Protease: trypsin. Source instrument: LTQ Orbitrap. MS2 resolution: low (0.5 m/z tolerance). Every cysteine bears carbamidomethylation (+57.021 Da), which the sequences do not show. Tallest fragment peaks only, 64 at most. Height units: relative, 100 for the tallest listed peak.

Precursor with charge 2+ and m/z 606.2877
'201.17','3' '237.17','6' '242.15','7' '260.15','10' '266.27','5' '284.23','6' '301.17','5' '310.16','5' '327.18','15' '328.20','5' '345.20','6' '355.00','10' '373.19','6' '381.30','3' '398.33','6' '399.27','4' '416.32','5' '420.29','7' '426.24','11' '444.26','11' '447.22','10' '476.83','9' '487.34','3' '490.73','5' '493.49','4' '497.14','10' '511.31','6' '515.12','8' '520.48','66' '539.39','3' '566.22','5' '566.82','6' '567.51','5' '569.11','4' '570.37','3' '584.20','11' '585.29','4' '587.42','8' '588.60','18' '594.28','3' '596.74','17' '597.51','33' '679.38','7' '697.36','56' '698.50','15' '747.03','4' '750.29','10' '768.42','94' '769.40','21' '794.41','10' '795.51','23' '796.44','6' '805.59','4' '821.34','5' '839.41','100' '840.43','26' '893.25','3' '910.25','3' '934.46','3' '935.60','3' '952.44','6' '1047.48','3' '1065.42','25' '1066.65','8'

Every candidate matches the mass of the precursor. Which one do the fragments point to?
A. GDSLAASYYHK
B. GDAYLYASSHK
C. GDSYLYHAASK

Choice A (GDSLAASYYHK). In terms of matched b and y ions, the counts are 14 for A, 4 for B and 5 for C.

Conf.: very strong
Peak assignments:
242.15,b3-18
260.15,b3
266.27,y2-18
284.23,y2
345.20,a4
373.19,b4
420.29,y7^2
426.24,b5-18
444.26,b5
447.22,y3
476.83,y8^2
520.48,y9^2
584.20,b7-18
585.29,b7-18 13C
597.51,p-18^2
679.38,y5-18
697.36,y5
698.50,y5 13C
750.29,y6-18
768.42,y6
769.40,y6 13C
821.34,y7-18
839.41,y7
840.43,y7 13C
934.46,y8-18
952.44,y8
1047.48,b10-18
1065.42,b10